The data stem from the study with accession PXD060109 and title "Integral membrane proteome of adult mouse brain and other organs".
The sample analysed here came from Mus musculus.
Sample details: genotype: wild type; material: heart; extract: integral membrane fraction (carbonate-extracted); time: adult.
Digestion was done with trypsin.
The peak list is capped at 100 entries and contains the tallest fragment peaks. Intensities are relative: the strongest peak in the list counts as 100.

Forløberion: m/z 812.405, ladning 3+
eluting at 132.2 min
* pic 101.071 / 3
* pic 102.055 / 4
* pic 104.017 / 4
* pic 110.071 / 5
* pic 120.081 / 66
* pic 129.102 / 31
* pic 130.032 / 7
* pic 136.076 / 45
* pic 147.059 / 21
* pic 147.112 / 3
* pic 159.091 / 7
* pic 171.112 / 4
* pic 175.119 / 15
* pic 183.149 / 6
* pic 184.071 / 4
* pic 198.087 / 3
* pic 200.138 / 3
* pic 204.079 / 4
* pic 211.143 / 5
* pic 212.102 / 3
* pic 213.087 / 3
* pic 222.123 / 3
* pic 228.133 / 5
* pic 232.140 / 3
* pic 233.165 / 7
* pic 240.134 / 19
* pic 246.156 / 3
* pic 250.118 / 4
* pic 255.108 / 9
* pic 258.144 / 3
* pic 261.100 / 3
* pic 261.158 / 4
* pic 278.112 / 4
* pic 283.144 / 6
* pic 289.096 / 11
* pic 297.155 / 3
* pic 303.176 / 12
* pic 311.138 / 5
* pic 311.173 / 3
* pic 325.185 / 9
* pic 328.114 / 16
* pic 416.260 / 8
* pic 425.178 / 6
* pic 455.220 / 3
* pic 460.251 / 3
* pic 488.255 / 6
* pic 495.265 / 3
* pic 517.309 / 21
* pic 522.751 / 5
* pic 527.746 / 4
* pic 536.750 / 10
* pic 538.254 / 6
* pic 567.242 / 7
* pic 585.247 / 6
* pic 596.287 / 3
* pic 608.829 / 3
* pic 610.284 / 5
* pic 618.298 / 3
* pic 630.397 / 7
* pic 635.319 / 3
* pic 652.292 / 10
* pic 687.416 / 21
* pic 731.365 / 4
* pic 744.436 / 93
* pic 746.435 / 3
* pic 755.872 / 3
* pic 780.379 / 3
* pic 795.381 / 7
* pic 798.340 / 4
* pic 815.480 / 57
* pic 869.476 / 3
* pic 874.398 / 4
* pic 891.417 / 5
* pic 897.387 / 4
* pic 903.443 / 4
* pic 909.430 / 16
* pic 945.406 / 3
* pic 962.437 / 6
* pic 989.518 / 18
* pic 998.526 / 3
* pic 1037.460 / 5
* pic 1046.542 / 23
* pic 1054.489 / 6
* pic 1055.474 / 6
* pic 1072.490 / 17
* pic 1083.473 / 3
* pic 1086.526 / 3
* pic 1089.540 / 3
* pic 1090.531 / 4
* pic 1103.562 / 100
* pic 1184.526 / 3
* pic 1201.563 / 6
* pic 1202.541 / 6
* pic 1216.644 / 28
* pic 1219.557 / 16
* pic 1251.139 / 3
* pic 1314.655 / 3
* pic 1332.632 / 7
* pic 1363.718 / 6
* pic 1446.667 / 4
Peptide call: EKPDDPLNYFIGGC[+71.0371]AGGLTLGAR [90%]
Mods: propionamide on C14 | Chemical formula: C107H167N29O34S | Calculated mass: 2434.1951 Da | Bond coverage: 18 of 22 | Organism: Mus musculus | Measured neutral mass: 2434.193 Da | Residues the ladder does not order: E1-K2, P3-D5, P6-L7
Assignments: 102.055 a1, 120.081 Imm-F, 136.076 Imm-Y, 171.112 internal IG, 175.119 y1, 183.149 internal PL-28, 200.138 internal LN-28, 211.143 internal PL, 213.087 internal PD, 228.133 internal LN, 233.165 internal FI-28, 240.134 b2-18, 246.156 y2, 250.118 internal NY-28, 258.144 b2, 261.158 internal FI, 278.112 internal NY, 283.144 internal YF-28, 289.096 internal GGC[+71.0371], 303.176 y3, 311.138 internal YF, 325.185 internal PLN, 328.114 internal PDD, 416.260 y4, 425.178 internal NYF, 455.220 b8^2+, 495.265 y10^2+, 517.309 y5, 527.746 b9-18^2+, 536.750 b9^2+, 538.254 internal PDDPL, 567.242 b5-18, 585.247 b5, 608.829 y13^2+, 610.284 b10^2+, 630.397 y6, 635.319 internal PLNYF, 652.292 internal PDDPLN, 687.416 y7, 744.436 y8, 795.381 b7, 815.480 y9, 891.417 b8-18, 909.430 b8, 989.518 y10, 1046.542 y11, 1054.489 b9-18, 1055.474 b9-17, 1072.490 b9, 1086.526 y12-17, 1089.540 y21^2+, 1103.562 y12, 1201.563 b10-18, 1202.541 b10-17, 1216.644 y13, 1219.557 b10, 1314.655 b11-18, 1332.632 b11, 1363.718 y14, 1446.667 b13